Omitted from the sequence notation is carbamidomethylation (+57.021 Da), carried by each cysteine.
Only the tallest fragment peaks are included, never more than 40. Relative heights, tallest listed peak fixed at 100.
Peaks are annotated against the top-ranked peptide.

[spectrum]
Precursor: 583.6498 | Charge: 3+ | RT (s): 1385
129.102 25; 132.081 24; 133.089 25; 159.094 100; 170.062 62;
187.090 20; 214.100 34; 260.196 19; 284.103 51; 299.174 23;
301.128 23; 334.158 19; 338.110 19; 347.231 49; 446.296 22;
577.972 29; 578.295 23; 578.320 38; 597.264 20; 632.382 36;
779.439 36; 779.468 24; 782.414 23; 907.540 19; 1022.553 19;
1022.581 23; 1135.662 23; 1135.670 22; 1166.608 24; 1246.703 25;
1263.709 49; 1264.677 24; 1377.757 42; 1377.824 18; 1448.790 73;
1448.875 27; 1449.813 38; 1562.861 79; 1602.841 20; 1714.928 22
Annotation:
y(2)	260.196
y(3)	347.231
y(4)	446.296
y(5)	632.382
y(6)	779.439
y(7)	907.540
y(8)	1022.581
y(9)	1135.662
y(10)	1264.677
y(11)	1377.757
y(12)	1448.790
y(13)	1562.861
b(2)	301.128
b(13)	1602.841
y(1)-H2O	129.102
y(10)-H2O	1246.703
b(2)-NH3	284.103
b(5)-NH3	597.264
parent-NH3+++	577.972
immonium W	159.094
Best candidate: WNAIELDKFWVSLK (99%)
Mods: none
Mass error: -1.2 ppm
Matched intensity: 57%
Measured neutral mass: 1747.928 Da

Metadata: The sample analysed here came from Penaeus vannamei. Digestion protease: trypsin. The peptides were measured on TripleTOF 5600.